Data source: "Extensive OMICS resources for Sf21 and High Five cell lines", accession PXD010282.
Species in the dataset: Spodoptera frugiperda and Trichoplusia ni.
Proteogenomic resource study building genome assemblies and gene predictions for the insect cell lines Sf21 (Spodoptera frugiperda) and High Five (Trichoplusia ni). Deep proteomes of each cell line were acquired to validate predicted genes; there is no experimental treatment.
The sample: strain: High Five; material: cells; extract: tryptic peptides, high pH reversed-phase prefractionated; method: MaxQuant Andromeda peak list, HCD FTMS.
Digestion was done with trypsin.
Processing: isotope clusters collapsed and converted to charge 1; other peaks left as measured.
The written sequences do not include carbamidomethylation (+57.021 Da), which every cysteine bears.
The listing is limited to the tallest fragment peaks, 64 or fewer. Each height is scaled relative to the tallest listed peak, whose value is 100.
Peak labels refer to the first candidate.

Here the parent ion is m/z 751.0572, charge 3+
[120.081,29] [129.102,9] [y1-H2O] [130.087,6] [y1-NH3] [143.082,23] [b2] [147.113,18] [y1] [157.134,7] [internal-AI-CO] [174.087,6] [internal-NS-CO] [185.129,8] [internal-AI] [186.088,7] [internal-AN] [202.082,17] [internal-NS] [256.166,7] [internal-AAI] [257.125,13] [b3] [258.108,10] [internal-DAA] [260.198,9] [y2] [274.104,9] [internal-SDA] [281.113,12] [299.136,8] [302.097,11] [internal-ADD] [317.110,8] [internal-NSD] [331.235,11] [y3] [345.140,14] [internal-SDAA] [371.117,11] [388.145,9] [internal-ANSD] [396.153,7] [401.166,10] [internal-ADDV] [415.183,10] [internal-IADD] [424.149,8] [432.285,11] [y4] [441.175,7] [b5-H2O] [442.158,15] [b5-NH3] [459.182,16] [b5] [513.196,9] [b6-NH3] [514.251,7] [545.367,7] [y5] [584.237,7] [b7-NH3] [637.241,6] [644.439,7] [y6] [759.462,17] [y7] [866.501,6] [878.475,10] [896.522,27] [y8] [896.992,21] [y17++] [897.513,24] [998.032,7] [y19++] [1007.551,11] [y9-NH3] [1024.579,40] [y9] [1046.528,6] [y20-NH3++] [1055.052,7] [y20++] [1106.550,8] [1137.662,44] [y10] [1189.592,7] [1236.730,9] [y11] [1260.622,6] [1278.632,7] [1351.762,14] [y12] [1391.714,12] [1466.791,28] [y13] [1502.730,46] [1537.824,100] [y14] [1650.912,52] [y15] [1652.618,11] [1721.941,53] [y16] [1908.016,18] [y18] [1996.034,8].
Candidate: AANSDAAIADDVIQHDVLTAIK - secure
Elemental formula: C96H159N27O35 | Error: +0.3 ppm | Share of listed intensity explained: 76% | Source protein: Neurofilament heavy polypeptide-like (LOC113499990, A0A7E5W7G3) | Protein positions: 158-179 | Taxon: Trichoplusia ni | Precursor neutral mass: 2250.150 Da | Order not fixed by the main ion series: none